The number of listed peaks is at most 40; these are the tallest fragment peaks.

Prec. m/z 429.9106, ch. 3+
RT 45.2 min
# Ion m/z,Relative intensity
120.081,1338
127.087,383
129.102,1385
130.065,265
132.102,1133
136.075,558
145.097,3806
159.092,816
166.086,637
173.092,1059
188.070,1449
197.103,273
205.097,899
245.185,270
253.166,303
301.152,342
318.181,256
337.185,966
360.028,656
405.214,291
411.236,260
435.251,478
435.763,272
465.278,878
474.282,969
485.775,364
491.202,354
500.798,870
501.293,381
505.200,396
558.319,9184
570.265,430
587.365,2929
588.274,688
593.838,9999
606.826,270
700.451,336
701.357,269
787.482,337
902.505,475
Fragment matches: y1 (205.097) | y2 (318.181) | y3 (474.282) | y4 (587.365) | y5 (700.451) | y6 (787.482) | y7 (902.505) | y9++ (558.319) | y10++ (593.838) | b2 (173.092) | b6 (588.274) | b7 (701.357) | b9++ (485.775) | b6-H2O (570.265) | a2 (145.097) | W immonium (159.092)
Leading candidate: TAGRDSIIRIW (0.99)
Chemical formula: C57H94N18O16 | Calculated monoisotopic mass: 1286.7095 Da | Mass error: +0.4 ppm | Explained intensity: 69% | Organism: Homo sapiens | Residues the ladder does not order: G3-R4

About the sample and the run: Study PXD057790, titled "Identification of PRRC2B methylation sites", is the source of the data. Biological source: Homo sapiens. The study asks whether arginines in the RG-rich regions of the human RNA-binding protein PRRC2B are methylated. HA-tagged PRRC2B was immunoprecipitated from transfected HEK 293T cells, digested with chymotrypsin and analysed by LC-MS/MS to map methylated arginines. Conditions of this sample: strain: HEK 293T; extract: chymotrypsin digest. Digestion: chymotrypsin. Mass spectrometer Q Exactive, fragmentation HCD.